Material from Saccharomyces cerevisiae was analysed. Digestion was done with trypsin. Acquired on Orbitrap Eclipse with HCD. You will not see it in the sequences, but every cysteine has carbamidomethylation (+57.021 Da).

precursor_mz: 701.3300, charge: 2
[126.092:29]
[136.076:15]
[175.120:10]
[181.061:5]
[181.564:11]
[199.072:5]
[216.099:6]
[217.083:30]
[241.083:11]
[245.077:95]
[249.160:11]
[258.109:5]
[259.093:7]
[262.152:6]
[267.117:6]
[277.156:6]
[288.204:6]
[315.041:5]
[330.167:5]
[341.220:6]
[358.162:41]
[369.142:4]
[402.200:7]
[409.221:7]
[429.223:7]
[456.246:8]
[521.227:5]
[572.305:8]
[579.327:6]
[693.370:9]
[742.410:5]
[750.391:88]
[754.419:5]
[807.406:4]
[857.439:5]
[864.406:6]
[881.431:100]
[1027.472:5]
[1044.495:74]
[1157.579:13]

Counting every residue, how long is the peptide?
Peptide length = 11 residues.

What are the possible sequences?
- DELYMGNK(+42.01)FSR (confidence 0.99)

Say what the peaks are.
y7 (881.431), b2 (245.077), y6 (750.391), y8 (1044.495), b3 (358.162), a2 (217.083), immonium K(ac)-NH3 (126.092), immonium Y (136.076), y9 (1157.579), int(LY-CO) (249.160), y1 (175.120), y5 (693.370), y3 (409.221), y2 (262.152), y4 (579.327), int(LY) (277.156), y7-NH3 (864.406), y8-NH3 (1027.472), b4 (521.227), a3 (330.167)